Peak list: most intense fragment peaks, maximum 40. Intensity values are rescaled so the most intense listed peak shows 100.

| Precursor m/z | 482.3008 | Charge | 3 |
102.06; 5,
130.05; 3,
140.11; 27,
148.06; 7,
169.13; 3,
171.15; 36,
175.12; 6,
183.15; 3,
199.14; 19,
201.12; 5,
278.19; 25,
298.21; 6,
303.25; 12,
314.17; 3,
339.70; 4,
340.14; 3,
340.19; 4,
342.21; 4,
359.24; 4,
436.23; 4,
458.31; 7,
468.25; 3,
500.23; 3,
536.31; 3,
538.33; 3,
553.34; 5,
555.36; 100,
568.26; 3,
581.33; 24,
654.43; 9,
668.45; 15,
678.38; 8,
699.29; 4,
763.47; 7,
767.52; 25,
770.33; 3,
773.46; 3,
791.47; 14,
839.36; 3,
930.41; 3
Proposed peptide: (prop)-KGPELPLVPVK(prop)R (confidence 45%); or K(prop)GPELPLVPVK(prop)R (confidence 35%)
The doubt is over which residue is modified.
Precursor neutral mass: 1443.881 Da
Annotation (best match): 102.06 is E immonium, 175.12 is y1, 278.19 is y4^2+, 339.70 is b6^2+, 340.19 is int. PEL, 342.21 is y2-NH3, 359.24 is y2, 458.31 is y3, 468.25 is b4, 538.33 is y4-NH3, 553.34 is a5, 555.36 is y4, 581.33 is b5, 654.43 is y5, 678.38 is b6, 763.47 is a7, 767.52 is y6, 773.46 is b7-H2O, 791.47 is b7

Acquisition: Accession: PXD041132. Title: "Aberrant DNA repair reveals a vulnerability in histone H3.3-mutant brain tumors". The origin of the sample is Homo sapiens. Recorded for this sample: strain: U2OS; material: cells (histone gel bands from total extract). The protease used was trypsin. Instrument and fragmentation method: Q Exactive HF, HCD.